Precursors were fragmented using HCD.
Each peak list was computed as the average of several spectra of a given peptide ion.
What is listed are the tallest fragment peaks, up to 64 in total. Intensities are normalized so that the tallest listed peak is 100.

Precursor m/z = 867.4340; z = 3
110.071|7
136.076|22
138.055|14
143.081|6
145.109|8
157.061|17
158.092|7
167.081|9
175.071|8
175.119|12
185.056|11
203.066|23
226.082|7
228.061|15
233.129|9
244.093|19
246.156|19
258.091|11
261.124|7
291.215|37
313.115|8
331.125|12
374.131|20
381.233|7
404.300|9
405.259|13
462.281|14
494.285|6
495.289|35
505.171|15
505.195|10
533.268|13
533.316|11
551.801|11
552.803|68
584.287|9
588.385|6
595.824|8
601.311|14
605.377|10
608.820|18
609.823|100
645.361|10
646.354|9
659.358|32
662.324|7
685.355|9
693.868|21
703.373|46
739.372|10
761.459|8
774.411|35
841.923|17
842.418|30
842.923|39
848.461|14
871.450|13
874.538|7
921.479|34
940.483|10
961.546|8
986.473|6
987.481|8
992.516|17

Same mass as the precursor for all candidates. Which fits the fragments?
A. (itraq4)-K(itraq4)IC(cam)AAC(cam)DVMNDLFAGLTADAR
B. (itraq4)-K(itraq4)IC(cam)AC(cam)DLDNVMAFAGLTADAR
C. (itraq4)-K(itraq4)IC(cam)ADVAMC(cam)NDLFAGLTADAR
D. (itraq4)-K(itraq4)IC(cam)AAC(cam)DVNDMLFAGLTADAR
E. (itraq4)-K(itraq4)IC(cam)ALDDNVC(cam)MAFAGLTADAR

E, peptide (itraq4)-K(itraq4)IC(cam)ALDDNVC(cam)MAFAGLTADAR. Count the b and y ions that match: 10 for A, 11 for B, 9 for C, 10 for D and 16 for E.

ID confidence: very high, 99%
Marked peaks: 609.823 b8^2; 552.803 b7^2; 703.373 y7; 774.411 y8; 495.289 b6^2; 921.479 y9; 659.358 b9^2; 246.156 y2; 992.516 y10; 601.311 b8-NH3^2; 533.268 y5; 175.119 y1; 505.195 int NVC(cam)M; 739.372 b10^2; 646.354 y6; 761.459 b4; 145.109 intact tag; 874.538 b5; 381.233 b4^2; 158.092 y1-NH3